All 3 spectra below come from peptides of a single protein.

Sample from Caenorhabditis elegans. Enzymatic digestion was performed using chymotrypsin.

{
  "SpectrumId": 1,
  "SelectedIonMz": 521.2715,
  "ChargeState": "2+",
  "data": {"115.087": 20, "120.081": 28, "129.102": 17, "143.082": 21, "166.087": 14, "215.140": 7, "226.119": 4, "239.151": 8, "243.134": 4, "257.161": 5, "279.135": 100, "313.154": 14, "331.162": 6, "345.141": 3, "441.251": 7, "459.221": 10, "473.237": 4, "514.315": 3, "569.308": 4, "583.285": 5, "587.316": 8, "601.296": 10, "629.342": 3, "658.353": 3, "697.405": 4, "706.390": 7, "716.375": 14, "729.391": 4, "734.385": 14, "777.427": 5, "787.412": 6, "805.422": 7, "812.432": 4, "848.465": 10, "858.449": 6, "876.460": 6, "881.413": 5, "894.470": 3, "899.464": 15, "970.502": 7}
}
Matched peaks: 166.087 [y1 +F], 313.154 [y2 +F], 441.251 [y3 +K], 569.308 [y4 +Q], 697.405 [y5 +K], 812.432 [y6 +D], 899.464 [y7 +S], 970.502 [y8 +A], 143.082 [b2 +AA], 345.141 [b4 +SD], 473.237 [b5 +K], 601.296 [b6 +Q], 729.391 [b7 +K], 876.460 [b8 +F], 583.285 [b6-H2O], 858.449 [b8-H2O], 115.087 [a2], 848.465 [a8], 257.161 [internal KQ], 331.162 [internal SDK], 459.221 [internal SDKQ], 120.081 [Imm-F]
ID: AASDKQKFF
Reliability: confident
Could also be: nothing close

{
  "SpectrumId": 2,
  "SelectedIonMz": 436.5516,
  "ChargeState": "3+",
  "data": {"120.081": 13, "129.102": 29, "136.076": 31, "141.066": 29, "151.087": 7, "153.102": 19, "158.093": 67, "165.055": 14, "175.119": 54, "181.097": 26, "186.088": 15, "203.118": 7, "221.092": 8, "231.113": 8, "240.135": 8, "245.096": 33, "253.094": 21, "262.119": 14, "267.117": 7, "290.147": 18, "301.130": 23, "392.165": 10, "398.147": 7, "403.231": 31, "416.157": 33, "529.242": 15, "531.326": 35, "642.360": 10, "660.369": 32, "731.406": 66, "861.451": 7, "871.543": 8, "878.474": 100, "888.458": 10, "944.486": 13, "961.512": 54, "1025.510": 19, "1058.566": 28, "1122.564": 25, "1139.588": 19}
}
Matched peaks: 175.119 [y1 +R], 290.147 [y2 +D], 403.231 [y3 +I], 531.326 [y4 +K], 660.369 [y5 +E], 731.406 [y6 +A], 878.474 [y7 +F], 1025.510 [y8 +M[+15.9949]], 1122.564 [y9 +P], 186.088 [b2 +NA], 642.360 [y5-H2O], 861.451 [y7-NH3], 961.512 [y8-CH4SO], 1058.566 [y9-CH4SO], 158.093 [a2], 245.096 [internal PM[+15.9949]], 392.165 [internal PM[+15.9949]F], 120.081 [Imm-F]
ID: NAPM[+15.9949]FAEKIDR
Reliability: confident
Could also be: nothing close

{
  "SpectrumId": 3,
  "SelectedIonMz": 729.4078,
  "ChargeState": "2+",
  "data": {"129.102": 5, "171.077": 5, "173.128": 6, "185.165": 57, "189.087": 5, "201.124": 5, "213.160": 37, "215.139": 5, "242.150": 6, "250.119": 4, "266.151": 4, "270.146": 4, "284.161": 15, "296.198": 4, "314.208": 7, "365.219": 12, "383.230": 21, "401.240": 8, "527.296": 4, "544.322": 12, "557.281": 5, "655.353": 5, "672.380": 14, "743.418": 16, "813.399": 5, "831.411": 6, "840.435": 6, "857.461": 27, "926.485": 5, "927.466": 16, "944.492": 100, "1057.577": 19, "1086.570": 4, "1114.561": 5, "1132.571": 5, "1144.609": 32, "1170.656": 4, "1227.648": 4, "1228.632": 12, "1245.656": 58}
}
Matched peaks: 544.322 [y4], 672.380 [y5 +Q], 743.418 [y6 +A], 857.461 [y7 +N], 944.492 [y8 +S], 1057.577 [y9 +I], 1144.609 [y10 +S], 1245.656 [y11 +T], 213.160 [b2 +VI], 314.208 [b3 +T], 401.240 [b4 +S], 242.150 [y2-H2O], 527.296 [y4-NH3], 655.353 [y5-NH3], 840.435 [y7-NH3], 926.485 [y8-H2O], 927.466 [y8-NH3], 1227.648 [y11-H2O], 1228.632 [y11-NH3], 296.198 [b3-H2O], 383.230 [b4-H2O], 185.165 [a2], 171.077 [internal TS-H2O], 173.128 [internal SI-CO], 189.087 [internal TS], 201.124 [internal SI], 215.139 [internal IT]
ID: VITSISNAQRQQL
Reliability: confident
Could also be: nothing close

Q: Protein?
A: Annexin (nex-1, G5EEA8).

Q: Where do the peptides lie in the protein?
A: NAPMFAEKIDR (15-25), VITSISNAQRQQL (38-50), AASDKQKFF (241-249).

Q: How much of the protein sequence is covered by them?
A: Of the 322 residues in the protein, the peptides cover 33, or 10%.